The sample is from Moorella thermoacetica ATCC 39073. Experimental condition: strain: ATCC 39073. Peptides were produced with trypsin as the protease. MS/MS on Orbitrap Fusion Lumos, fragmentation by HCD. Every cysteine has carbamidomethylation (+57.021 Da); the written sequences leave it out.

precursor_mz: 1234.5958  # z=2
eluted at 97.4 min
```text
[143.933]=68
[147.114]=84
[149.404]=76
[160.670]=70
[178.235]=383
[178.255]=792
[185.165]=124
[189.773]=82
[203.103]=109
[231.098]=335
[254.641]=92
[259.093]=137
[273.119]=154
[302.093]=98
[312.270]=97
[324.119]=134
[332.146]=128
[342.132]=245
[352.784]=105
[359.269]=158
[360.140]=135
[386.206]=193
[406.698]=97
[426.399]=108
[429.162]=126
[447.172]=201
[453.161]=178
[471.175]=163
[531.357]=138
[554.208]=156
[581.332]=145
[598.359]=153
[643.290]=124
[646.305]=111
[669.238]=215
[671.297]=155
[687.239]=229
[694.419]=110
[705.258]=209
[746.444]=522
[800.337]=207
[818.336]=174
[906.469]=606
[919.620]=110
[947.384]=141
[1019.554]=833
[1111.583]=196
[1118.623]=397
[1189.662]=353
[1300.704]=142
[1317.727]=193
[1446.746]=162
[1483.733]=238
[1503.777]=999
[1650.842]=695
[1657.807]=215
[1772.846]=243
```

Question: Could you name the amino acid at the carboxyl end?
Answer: It is lysine (K).

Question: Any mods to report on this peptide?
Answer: No.

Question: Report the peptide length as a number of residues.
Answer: It contains 23 residues.

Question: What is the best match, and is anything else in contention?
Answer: EETETDLFGEQAVLCGGTTALVK (0.99)

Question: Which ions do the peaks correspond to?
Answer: y1 (147.114), int. TT (203.103), a2 (231.098), b2 (259.093), a3 (332.146), b3-H2O (342.132), y3 (359.269), b3 (360.140), int. TETD (447.172), b4-H2O (471.175), y5 (531.357), b6-H2O (687.239), b6 (705.258), y8 (746.444), b7-H2O (800.337), b7 (818.336), y9 (906.469), b8-H2O (947.384), y10 (1019.554), y11 (1118.623), y12 (1189.662), y13-NH3 (1300.704), y13 (1317.727), y14 (1446.746), y15 (1503.777), y16 (1650.842)
Likely co-fragmented peptide: LVSGQLVDSSGTTITDSNISTVFK, 2+, precursor 1235.14. Ions: y5 (581.332), b6 (598.359), y6 (694.419), y17 (1772.846)